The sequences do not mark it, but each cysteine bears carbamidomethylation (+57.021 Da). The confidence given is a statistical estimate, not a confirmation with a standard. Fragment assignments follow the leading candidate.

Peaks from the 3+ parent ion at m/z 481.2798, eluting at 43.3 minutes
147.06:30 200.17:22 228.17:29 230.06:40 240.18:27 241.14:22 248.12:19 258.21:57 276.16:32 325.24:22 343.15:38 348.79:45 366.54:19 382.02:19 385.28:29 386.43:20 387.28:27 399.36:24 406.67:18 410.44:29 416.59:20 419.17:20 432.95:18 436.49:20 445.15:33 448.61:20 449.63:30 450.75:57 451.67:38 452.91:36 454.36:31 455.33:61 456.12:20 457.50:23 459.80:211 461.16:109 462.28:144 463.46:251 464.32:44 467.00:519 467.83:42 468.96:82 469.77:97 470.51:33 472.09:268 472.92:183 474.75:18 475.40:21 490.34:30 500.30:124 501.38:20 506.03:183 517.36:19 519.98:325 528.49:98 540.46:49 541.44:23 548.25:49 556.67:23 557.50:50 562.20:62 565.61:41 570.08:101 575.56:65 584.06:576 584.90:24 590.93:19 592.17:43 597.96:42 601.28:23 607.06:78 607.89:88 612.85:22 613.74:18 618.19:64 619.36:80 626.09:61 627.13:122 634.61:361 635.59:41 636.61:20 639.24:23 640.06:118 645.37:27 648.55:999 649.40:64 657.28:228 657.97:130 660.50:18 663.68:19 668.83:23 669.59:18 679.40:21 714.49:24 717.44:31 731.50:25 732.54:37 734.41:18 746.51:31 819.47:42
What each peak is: y1 +K = 147.06; y2 +E = 276.16; y6 = 645.37; y7 +T = 746.51; b4 = 540.46; b8++ = 463.46; b9++ +I = 519.98; b10++ +Q = 584.06; b11++ +E = 648.55; y4-NH3 = 500.30; y11-H2O++ = 634.61; y4-NH3 M+1 = 501.38; b4 M+1 = 541.44
Peptide: [+43.0058]-LRNLRTGAIQEK
Posterior probability: 0.85
Precursor error: +1.0 ppm
Share of listed intensity explained: 36%
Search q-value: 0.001
Order taken from the database: L1-L4, G7-A8

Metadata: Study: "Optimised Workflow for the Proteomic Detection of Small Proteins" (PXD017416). The biological material was derived from Bacillus subtilis subsp. subtilis str. 168. The sample: strain: 168 trp+; material: cells; extract: Lys-C digest; method: LTQ Orbitrap Elite, CID. Frag. method: CID. Fragment tolerance: 0.5 m/z.